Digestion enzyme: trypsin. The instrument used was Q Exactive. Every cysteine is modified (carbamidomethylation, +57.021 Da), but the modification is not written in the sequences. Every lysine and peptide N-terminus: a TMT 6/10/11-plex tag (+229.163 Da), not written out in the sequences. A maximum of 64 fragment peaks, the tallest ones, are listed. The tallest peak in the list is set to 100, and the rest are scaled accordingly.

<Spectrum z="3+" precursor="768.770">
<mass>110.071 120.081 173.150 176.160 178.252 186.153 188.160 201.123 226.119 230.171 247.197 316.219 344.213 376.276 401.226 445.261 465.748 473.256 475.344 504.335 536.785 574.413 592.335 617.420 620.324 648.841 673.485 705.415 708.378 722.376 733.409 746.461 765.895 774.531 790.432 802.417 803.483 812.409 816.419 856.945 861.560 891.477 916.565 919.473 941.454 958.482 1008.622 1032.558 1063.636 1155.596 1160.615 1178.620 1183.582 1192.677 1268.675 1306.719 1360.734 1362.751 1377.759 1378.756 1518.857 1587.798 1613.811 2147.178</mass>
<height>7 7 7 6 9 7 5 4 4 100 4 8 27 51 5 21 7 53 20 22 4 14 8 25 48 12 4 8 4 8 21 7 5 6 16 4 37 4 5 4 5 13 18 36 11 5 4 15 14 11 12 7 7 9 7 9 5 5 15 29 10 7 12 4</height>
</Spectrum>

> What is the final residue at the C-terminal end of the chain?
K = lysine.

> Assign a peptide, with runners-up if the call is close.
1) DQAREEPQLFSTVVVK 99%

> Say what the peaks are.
{"y1": 376.276, "y2": 475.344, "y3": 574.413, "y4": 673.485, "y5": 774.531, "y6": 861.560, "y7": 1008.622, "b2": 473.256, "b6": 958.482, "b8": 1183.582, "b9^2": 648.841, "b10^2": 722.376, "b11^2": 765.895, "b12^2": 816.419, "b5-17": 812.409, "b6-17": 941.454, "b12-18": 1613.811, "b13-18^2": 856.945, "a2": 445.261, "a8": 1155.596, "F immonium": 120.081, "tag ion": 230.171}

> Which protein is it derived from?
Protocadherin Fat 1 (FAT1, Q14517), residues 899 to 914.